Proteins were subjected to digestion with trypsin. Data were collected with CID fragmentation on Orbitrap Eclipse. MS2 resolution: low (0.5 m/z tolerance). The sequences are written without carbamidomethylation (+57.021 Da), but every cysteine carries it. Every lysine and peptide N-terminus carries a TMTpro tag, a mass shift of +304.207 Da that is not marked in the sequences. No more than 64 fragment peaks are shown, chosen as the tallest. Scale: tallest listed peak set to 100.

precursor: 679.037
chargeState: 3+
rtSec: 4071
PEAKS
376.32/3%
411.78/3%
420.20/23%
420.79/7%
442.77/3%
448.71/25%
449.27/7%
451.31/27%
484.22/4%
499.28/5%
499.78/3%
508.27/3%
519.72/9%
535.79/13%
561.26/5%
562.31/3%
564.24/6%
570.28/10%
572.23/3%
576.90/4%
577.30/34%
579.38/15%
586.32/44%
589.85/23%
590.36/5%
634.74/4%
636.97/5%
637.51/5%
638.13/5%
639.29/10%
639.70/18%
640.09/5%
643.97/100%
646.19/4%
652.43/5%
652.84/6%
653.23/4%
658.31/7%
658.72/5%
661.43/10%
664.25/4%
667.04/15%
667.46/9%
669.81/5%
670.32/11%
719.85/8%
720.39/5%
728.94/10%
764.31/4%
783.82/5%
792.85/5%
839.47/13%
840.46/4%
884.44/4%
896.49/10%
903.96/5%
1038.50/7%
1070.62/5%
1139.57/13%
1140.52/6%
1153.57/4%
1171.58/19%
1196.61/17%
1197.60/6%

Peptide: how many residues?
It contains 13 residues.

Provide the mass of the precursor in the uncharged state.
2034.089 Da, i.e. (m/z − 1.00728) × 3.

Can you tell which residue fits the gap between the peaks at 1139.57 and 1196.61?
The gap amounts to 57.04; the matching residue is glycine (G) at residue mass 57.02.

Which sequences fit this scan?
TVFAEDATGPYQK (prob. 99%)

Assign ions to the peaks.
  451.31 y1
  579.38 y2
  839.47 y4
  420.20 y4 2+
  896.49 y5
  448.71 y5 2+
  499.28 y6 2+
  652.43 b3
  484.22 b6 2+
  1038.50 b7
  519.72 b7 2+
  1139.57 b8
  570.28 b8 2+
  1196.61 b9
  728.94 b11 2+
  792.85 b12 2+
  589.85 b9-H2O 2+
  840.46 y4 M+1
  1140.52 b8 M+1
  1197.60 b9 M+1

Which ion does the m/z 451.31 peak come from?
You are looking at y1 at m/z 451.31, which corresponds to the last residue (K), charge 1+.

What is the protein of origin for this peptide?
Siderophore biosynthesis non-ribosomal peptide synthetase modules, Bacillibactin synthetase component F (KY5_0656c, A0A291Q2H8), residues 1110 to 1122.